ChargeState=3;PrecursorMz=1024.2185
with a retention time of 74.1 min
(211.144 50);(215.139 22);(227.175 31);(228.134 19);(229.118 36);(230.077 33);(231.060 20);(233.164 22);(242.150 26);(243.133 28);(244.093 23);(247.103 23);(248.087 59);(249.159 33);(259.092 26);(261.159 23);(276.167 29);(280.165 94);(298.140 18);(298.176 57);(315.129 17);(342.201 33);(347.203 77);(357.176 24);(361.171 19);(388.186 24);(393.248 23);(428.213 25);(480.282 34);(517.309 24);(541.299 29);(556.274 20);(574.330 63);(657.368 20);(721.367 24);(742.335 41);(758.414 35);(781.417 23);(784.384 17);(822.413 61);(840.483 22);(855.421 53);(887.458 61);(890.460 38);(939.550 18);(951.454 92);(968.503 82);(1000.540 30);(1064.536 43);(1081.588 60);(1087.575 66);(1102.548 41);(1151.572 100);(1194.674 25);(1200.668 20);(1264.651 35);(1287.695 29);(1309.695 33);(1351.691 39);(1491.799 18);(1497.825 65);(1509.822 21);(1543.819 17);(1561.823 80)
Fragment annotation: 211.144 internal PL | 215.139 internal EI-28 | 227.175 internal IL | 228.134 internal GGI | 229.118 internal LD | 242.150 b3 | 243.133 internal EI | 244.093 internal AGD | 276.167 y2 | 280.165 internal VTP-18 | 298.176 internal VTP | 315.129 internal AGDA | 342.201 internal LLD | 347.203 y3 | 357.176 b4 | 428.213 b5 | 517.309 y5 | 556.274 b7 | 574.330 y6 | 657.368 y7-64 | 721.367 y7 | 742.335 b9 | 758.414 y8-64 | 781.417 y15^2 | 822.413 y8 | 855.421 b10 | 887.458 y9-64 | 951.454 y9 | 968.503 b11 | 1000.540 y10-64 | 1064.536 y10 | 1081.588 b12 | 1087.575 y11-64 | 1151.572 y11 | 1194.674 b13 | 1264.651 y12 | 1287.695 y13-64 | 1309.695 b14 | 1351.691 y13 | 1491.799 b16-18 | 1497.825 y15-64 | 1509.822 b16 | 1543.819 y15-18 | 1561.823 y15
Sequence: LAGDAGAGEILLLDVTPLSLSIETM[Oxidation]GGIATR (99%)
PTMs: oxidation on M25; Molecular formula: C133H228N34O46S; Calculated monoisotopic mass: 3069.6268 Da; Precursor error: +2.2 ppm; Share of listed intensity explained: 77%; Protein: Chaperone protein DnaK (dnaK, C7GAI2); Measured neutral mass: 3069.634 Da; Residues the ladder does not order: L1-G3, G6-A7, G8-E9, V15-T16, P17-L18, G27-I28, T30-R31

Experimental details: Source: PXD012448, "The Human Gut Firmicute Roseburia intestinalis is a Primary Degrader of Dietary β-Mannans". The sample is from Roseburia intestinalis L1-82. Conditions of this sample: strain: L1-82; genome: PRJNA30005; medium: YCFA with 0.5% glucose; time: mid-exponential phase. Digestion enzyme: trypsin. MS instrument: Q Exactive | fragmentation: HCD.